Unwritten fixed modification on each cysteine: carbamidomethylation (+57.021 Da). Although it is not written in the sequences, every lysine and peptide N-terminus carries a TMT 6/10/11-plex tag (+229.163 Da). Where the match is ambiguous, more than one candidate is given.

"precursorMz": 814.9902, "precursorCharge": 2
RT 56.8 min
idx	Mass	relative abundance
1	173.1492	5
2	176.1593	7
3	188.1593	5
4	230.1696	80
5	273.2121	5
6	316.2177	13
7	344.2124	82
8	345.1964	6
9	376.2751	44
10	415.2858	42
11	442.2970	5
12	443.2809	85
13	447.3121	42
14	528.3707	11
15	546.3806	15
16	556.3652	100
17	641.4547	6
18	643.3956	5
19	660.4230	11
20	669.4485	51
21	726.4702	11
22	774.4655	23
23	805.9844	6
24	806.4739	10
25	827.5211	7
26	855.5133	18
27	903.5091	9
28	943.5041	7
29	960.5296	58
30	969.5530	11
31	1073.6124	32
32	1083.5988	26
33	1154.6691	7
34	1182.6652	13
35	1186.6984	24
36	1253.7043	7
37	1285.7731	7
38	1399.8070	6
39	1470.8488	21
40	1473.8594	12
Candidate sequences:
1. NVLIGENNVAK - very high, 99%
Mods: only the fixed ones
Explained intensity: 92%
Bond coverage: 10 of 10
Precursor neutral mass: 1627.966 Da
Stretches of unproven order: none
Explained peaks:
| m/z | ion |
|---|---|
| 376.2751 | y1 |
| 447.3121 | y2 |
| 546.3806 | y3 |
| 660.4230 | y4 |
| 774.4655 | y5 |
| 903.5091 | y6 |
| 960.5296 | y7 |
| 1073.6124 | y8 |
| 1186.6984 | y9 |
| 1285.7731 | y10 |
| 344.2124 | b1 |
| 443.2809 | b2 |
| 556.3652 | b3 |
| 669.4485 | b4 |
| 726.4702 | b5 |
| 855.5133 | b6 |
| 969.5530 | b7 |
| 1083.5988 | b8 |
| 1182.6652 | b9 |
| 1253.7043 | b10 |
| 943.5041 | y7-NH3 |
| 316.2177 | a1 |
| 415.2858 | a2 |
| 528.3707 | a3 |
| 641.4547 | a4 |
| 827.5211 | a6 |
| 1154.6691 | a9 |
| 805.9844 | parent-H2O++ |
| 806.4739 | parent-NH3++ |
| 230.1696 | intact tag |

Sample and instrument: Sample source (organism): Drosophila melanogaster. Recorded for this sample: material: embryos; time: 18-24 h after egg laying; extract: anti-HA immunoprecipitation; mixed conditions: BRWD3-HA IP and Oregon-R control IP, 3 replicates each. The enzyme used for digestion was trypsin. The spectra come from Orbitrap Fusion, and fragmentation was by HCD.